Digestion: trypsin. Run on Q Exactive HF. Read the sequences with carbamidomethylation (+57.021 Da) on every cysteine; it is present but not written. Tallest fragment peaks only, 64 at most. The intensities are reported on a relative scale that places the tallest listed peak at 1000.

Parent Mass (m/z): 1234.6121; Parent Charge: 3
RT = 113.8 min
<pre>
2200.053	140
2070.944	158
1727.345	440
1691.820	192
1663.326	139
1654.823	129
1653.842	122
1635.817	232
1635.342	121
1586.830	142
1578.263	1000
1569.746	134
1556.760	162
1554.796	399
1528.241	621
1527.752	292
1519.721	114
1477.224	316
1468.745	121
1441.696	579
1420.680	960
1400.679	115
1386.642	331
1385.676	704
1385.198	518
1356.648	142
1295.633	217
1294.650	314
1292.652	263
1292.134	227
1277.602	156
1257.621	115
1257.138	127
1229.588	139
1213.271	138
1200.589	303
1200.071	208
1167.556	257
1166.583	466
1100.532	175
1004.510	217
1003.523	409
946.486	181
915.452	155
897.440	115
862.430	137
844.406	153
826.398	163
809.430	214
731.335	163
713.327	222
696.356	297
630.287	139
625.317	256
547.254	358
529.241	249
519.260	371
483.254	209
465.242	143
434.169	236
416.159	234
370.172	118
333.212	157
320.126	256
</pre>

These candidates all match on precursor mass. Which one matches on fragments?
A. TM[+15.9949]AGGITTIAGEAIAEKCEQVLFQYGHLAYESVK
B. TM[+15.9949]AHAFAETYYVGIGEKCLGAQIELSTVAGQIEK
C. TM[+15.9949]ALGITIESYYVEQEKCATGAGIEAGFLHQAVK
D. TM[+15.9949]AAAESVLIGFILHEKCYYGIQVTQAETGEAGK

Option: A; peptide: TM[+15.9949]AGGITTIAGEAIAEKCEQVLFQYGHLAYESVK.

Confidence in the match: 99%
Marked peaks:
mz,ion
320.126,b3
333.212,y3
370.172,b5-64
416.159,b5-18
434.169,b5
465.242,y8-17^2+
483.254,b6-64
529.241,b6-18
547.254,b6
625.317,y5
630.287,b7-18
696.356,y6
731.335,b8-18
809.430,y7
844.406,b9-18
862.430,b9
915.452,b10-18
946.486,y8
1003.523,y9
1166.583,y10
1200.071,y20^2+
1213.271,prec-64^3+
1277.602,y11-17
1292.134,y22^2+
1294.650,y11
1356.648,y23^2+
1385.198,y24^2+
1420.680,y25^2+
1441.696,y12
1468.745,y26-17^2+
1477.224,y26^2+
1527.752,y27^2+
1528.241,y27^2+ isotope
1554.796,y13
1569.746,y28-17^2+
1578.263,y28^2+
1635.817,y14-18
1653.842,y14
1654.823,y30-17^2+
1663.326,y30^2+
1691.820,y31^2+
1727.345,y32^2+
2070.944,y17